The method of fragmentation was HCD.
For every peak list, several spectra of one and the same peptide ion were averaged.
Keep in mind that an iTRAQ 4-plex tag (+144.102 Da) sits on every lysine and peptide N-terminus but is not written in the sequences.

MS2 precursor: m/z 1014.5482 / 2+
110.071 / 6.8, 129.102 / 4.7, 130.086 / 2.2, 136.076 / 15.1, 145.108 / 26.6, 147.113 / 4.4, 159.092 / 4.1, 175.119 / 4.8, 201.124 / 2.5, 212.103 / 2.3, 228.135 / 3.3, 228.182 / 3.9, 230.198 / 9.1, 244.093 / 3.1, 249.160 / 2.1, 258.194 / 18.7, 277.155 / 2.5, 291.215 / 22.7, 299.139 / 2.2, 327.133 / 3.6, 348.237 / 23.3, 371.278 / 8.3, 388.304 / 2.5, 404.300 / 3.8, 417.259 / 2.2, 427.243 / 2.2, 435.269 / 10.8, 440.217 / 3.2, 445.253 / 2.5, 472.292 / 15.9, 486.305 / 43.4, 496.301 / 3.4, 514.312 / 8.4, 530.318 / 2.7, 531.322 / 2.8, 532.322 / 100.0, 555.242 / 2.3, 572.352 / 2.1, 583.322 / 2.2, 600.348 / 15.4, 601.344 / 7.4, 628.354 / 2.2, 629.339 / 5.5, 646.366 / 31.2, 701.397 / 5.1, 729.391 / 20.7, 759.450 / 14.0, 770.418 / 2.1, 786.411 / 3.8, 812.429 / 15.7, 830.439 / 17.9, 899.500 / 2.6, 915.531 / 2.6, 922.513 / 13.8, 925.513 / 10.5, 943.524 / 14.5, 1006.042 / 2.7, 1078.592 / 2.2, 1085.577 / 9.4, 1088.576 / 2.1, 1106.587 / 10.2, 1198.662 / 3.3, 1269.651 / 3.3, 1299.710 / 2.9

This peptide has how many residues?
The peptide is 15 residues long.

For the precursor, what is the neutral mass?
That works out to 2027.082 Da: (m/z − 1.00728) × 2.

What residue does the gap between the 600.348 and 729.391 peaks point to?
The step is 129.043; glutamate (E) has residue mass 129.043 and matches it.

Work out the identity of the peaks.
y1 291.215 | y2 348.237 | y3 435.269 | y4 532.322 | y5 646.366 | y6 759.450 | y7 922.513 | y8 1085.577 | y9 1198.662 | y10 1299.710 | b1 258.194 | b2 371.278 | b3 486.305 | b4 600.348 | b5 729.391 | b6 830.439 | b7 943.524 | b8 1106.587 | b9 1269.651 | y3-18 417.259 | y4-18 514.312 | y5-18 628.354 | y5-17 629.339 | b4-17 583.322 | b6-18 812.429 | b7-18 925.513 | b8-18 1088.576 | a1 230.198 | a4 572.352 | a5 701.397 | a7 915.531 | a8 1078.592 | prec-17^2+ 1006.042 | int NP 212.103 | int LN 228.135 | int NE 244.093 | int LY-28 249.160 | int LY 277.155 | int NPS 299.139 | int YY 327.133 | int LYY 440.217 | immonium Y 136.076 | cleaved tag 145.108 | b4 iso1 601.344

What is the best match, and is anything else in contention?
LLDNETLYYLNPSGK - 0.99